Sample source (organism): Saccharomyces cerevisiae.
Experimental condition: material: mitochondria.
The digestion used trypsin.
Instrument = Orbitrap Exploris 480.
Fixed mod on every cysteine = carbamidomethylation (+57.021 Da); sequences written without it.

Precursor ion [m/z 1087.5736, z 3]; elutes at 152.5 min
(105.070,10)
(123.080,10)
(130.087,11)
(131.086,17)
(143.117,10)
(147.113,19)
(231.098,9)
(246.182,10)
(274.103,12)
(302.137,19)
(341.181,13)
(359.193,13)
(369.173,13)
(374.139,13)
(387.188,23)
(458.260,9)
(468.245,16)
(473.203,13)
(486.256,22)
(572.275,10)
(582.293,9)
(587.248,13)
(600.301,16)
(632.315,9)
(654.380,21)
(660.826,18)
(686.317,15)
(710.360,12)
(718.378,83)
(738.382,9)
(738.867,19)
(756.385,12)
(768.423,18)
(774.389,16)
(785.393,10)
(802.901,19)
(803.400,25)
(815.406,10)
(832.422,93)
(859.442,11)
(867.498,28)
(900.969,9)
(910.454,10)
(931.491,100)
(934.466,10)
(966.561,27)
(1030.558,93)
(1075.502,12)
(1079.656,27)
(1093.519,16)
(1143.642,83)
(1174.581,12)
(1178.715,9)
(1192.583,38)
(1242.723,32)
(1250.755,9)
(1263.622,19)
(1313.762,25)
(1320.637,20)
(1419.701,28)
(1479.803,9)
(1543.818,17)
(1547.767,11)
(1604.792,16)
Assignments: y1 at 147.113; y2 at 246.182; y6 at 718.378; y7 at 832.422; y8 at 931.491; y9 at 1030.558; y10 at 1143.642; y11 at 1242.723; y12 at 1313.762; b3 at 274.103; b4 at 387.188; b5 at 486.256; b11 at 1093.519; b12 at 1192.583; b13 at 1263.622; b14 at 1320.637; b15 at 1419.701; b17 at 1547.767; b18 at 1604.792; y1-NH3 at 130.087; y6-CH4SO at 654.380; y7-CH4SO at 768.423; y8-CH4SO at 867.498; y9-CH4SO at 966.561; y11-CH4SO at 1178.715; b4-H2O at 369.173; b5-H2O at 468.245; b11-H2O at 1075.502; b12-H2O at 1174.581; a4 at 359.193; a5 at 458.260; int TE at 231.098; int TEA at 302.137; int PM[Oxidation]E at 374.139; int PM[Oxidation]EV at 473.203; int PM[Oxidation]EVV at 572.275
Ranking:
  ESGIVSTGNTFVAGVGAGITEAVLVVNPM[Oxidation]EVVK, almost certain, 99%
Precursor mass error: -0.6 ppm | Protein's organism: Saccharomyces cerevisiae